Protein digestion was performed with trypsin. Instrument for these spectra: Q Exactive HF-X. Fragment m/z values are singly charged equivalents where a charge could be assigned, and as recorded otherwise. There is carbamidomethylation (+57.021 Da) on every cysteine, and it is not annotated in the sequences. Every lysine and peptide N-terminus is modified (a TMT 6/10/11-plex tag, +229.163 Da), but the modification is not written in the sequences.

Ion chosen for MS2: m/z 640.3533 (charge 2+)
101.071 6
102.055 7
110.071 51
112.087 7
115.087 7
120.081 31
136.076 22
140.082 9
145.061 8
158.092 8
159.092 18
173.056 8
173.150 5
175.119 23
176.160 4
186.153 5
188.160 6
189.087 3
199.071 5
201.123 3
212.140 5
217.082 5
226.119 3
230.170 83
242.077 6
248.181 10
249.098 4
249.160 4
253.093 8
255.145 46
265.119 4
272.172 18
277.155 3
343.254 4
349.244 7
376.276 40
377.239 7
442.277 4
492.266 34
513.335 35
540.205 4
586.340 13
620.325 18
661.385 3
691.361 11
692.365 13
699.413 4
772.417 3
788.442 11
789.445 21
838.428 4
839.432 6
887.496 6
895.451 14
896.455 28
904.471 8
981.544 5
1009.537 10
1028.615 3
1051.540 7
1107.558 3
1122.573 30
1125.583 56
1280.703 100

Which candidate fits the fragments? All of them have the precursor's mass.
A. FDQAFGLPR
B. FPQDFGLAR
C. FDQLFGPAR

A, which is FDQAFGLPR. The b and y ion matches total 10 for A, 2 for B and 5 for C.

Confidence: 99%
Ions assigned:
Q immonium: 101.071
R-NH3 immonium: 112.087
F immonium: 120.081
y_1-NH3: 158.092
y_1: 175.119
intact tag: 230.170
y_2-NH3: 255.145
y_2: 272.172
a_1: 349.244
b_1: 377.239
y_4: 442.277
b_2: 492.266
b_3: 620.325
b_4: 691.361
y_7: 788.442
b_5: 838.428
b_6: 895.451